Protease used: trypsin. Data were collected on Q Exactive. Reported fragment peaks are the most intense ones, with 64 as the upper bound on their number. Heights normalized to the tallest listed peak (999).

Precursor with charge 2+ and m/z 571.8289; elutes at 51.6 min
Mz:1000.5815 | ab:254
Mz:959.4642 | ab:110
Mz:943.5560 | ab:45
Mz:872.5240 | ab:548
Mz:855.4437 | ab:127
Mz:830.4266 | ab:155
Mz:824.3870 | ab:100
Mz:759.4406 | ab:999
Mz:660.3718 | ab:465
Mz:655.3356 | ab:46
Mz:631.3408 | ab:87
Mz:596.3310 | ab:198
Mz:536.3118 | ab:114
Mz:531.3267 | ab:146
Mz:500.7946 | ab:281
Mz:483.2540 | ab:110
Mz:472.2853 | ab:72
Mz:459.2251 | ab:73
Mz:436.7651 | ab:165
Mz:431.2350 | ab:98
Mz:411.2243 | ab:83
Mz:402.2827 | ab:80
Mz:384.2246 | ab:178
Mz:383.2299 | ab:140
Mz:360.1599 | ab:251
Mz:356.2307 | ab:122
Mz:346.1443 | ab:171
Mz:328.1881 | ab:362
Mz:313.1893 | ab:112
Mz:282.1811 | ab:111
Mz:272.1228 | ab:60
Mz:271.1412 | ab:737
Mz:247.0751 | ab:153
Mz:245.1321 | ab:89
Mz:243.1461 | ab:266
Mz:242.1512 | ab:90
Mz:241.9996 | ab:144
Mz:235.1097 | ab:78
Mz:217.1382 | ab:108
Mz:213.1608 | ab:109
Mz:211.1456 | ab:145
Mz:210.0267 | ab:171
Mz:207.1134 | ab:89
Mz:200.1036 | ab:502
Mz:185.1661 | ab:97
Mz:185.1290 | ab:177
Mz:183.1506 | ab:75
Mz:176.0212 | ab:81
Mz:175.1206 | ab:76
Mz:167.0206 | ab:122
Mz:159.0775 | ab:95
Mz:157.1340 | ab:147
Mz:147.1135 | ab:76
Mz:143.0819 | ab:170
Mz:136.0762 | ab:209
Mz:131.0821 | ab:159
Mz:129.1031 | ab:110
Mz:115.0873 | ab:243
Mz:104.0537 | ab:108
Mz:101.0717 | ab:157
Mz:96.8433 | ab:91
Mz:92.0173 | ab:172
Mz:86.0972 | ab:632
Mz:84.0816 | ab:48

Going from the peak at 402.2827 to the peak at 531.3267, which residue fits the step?
The gap is 129.0440, which matches glutamate (E), residue mass 129.0426.

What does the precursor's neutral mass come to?
It is 1141.643 Da, since (m/z − 1.00728) × 2 gives that value.

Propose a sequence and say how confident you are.
AAGAIVEEVRK (99%)

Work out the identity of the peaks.
84.0816 is imm. K-NH3 | 86.0972 is imm. L/I | 115.0873 is a2 | 129.1031 is y1-H2O | 143.0819 is b2 | 147.1135 is y1 | 157.1340 is int. AI-CO | 185.1290 is int. AI | 185.1661 is int. IV-CO | 200.1036 is b3 | 213.1608 is int. IV | 242.1512 is int. GAI | 243.1461 is a4 | 271.1412 is b4 | 313.1893 is int. AGAI | 356.2307 is a5 | 384.2246 is b5 | 402.2827 is y3 | 436.7651 is y7²⁺ | 472.2853 is y8²⁺ | 500.7946 is y9²⁺ | 531.3267 is y4 | 536.3118 is y10²⁺ | 660.3718 is y5 | 759.4406 is y6 | 872.5240 is y7 | 943.5560 is y8 | 1000.5815 is y9

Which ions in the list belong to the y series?
y1, y3, y4, y5, y6, y7, y8, y9 and y10.